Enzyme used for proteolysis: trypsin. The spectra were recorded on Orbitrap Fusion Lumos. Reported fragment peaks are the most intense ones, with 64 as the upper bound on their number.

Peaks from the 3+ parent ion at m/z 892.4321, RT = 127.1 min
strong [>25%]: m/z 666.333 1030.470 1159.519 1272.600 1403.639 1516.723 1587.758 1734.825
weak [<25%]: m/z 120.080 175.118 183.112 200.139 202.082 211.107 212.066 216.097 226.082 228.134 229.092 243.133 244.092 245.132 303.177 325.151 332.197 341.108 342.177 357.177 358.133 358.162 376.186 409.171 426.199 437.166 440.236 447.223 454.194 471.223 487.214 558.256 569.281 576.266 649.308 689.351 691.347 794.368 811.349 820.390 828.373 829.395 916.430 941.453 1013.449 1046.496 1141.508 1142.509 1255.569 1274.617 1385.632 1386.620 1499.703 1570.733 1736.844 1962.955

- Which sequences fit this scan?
  INNELEDIFAIMLENSYPEHQR (very strong, 99%)

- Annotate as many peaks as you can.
  immonium F 120.08, y1 175.12, a2 200.14, internal-NS 202.08, b2-NH3 211.11, internal-NE-CO 216.10, internal-NE-H2O 226.08, b2 228.13, internal-NN 229.09, internal-EL 243.13, internal-NE 244.09, internal-IM 245.13, y2 303.18, b3-NH3 325.15, internal-IFA 332.20, b3 342.18, internal-NEL 357.18, internal-NNE 358.13, internal-LED 358.16, internal-DIF 376.19, y3 440.24, internal-DIFA 447.22, b4-NH3 454.19, b4 471.22, y4 569.28, y5-NH3 649.31, y5 666.33, b7-NH3 811.35, b7 828.37, y6 829.40, y7 916.43, b8 941.45, y8-NH3 1013.45, y8 1030.47, y17(2+) 1046.50, y9-H2O 1141.51, y9 1159.52, y10-NH3 1255.57, y10 1272.60, y11-H2O 1385.63, y11-NH3 1386.62, y11 1403.64, y12-NH3 1499.70, y12 1516.72, y13-NH3 1570.73, y13 1587.76, y14 1734.83, y16 1962.96